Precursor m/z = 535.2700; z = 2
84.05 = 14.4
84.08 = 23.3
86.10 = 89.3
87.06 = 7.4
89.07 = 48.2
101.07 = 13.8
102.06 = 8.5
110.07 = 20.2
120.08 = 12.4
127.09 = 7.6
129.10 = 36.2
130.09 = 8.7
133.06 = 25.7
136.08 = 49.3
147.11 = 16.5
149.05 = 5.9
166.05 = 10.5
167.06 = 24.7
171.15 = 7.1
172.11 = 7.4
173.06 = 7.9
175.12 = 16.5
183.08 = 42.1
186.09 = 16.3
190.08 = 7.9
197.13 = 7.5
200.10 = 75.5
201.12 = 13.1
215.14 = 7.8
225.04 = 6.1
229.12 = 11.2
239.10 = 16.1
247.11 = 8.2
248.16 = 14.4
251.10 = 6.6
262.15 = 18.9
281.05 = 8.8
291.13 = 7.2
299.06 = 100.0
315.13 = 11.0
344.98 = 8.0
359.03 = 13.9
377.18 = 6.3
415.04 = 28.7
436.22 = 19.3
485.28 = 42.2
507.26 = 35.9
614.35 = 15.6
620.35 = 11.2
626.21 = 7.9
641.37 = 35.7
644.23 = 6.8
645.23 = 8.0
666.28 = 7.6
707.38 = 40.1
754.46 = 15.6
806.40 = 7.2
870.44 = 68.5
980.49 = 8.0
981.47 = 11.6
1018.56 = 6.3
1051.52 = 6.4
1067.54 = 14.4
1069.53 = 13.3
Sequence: AQYSIAGMTK
Match confidence: 0.99
Monoisotopic mass: 1068.5274 Da | Intensity explained: 47% | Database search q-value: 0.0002 | Species: Enterobacter cloacae | Measured neutral mass: 1068.525 Da | Order not shown by the fragments: A1-Q2, G7-M8
Marked peaks:
y(1)	147.11
y(2)	248.16
y(4)	436.22
y(5)	507.26
y(6)	620.35
y(7)	707.38
y(8)	870.44
b(2)	200.10
y(1)-H2O	129.10
y(1)-NH3	130.09
y(9)-H2O	980.49
y(9)-NH3	981.47
b(2)-NH3	183.08
a(2)	172.11
prec	1069.53
Q-NH3 immonium	84.05
K-NH3 immonium	84.08
L/I immonium	86.10
Q immonium	101.07
Y immonium	136.08

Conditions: The sample originates from Enterobacter cloacae. Protease used: trypsin. Instrument for these spectra: Q Exactive Plus. Multiply charged fragments may be listed at their singly charged m/z, since the data were charge-deconvoluted.